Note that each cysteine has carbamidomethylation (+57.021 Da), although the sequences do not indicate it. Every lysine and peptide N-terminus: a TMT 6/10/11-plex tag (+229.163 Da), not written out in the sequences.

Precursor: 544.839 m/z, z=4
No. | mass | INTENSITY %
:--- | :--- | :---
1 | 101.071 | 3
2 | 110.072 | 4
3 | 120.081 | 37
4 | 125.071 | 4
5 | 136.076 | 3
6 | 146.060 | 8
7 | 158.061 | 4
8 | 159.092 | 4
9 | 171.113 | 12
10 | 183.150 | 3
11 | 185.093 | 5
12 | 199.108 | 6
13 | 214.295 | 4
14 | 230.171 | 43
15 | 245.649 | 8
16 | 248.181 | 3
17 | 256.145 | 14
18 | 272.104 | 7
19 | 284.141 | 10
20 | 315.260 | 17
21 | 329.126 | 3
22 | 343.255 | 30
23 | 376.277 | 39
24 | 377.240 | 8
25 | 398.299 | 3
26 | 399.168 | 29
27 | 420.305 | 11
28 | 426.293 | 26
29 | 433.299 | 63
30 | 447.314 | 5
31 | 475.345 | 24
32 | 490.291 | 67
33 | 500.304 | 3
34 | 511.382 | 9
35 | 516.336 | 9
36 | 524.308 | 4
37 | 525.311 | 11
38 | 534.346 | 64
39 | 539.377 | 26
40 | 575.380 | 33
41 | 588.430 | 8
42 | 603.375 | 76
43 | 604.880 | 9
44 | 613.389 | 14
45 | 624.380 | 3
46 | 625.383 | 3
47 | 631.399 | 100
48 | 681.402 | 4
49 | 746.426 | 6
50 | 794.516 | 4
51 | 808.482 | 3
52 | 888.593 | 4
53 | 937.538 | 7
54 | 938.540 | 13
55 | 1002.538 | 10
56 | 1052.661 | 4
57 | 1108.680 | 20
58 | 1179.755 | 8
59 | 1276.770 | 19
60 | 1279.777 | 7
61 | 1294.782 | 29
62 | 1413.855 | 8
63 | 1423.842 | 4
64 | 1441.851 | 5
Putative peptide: SLKTYGVSFFLVK, near certain
Modified residues: only the fixed ones | Monoisotopic mass: 2175.3276 Da | Bonds covered: 7 of 12 | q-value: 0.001 | From protein: Talin-1 (TLN1, Q9Y490) | Residues: 304-316 | Organism: Homo sapiens
Assigned peaks: 230.171 [cleaved tag], 376.277 [y1], 120.081 [Imm-F], 1294.782 [b8], 475.345 [y2], 1108.680 [b6], 1276.770 [b8-H2O], 588.430 [y3], 1413.855 [a9], 1441.851 [b9], 1423.842 [b9-H2O], 888.593 [b4], 136.076 [Imm-Y]

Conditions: Species: Homo sapiens. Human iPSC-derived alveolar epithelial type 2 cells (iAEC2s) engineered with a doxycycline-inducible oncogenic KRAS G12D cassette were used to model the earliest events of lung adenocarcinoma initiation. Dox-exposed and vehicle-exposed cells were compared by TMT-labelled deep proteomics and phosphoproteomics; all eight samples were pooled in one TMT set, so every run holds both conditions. Digestion enzyme: trypsin. Data acquired on Q Exactive HF-X. Note that fragments of known charge are reported as if singly charged.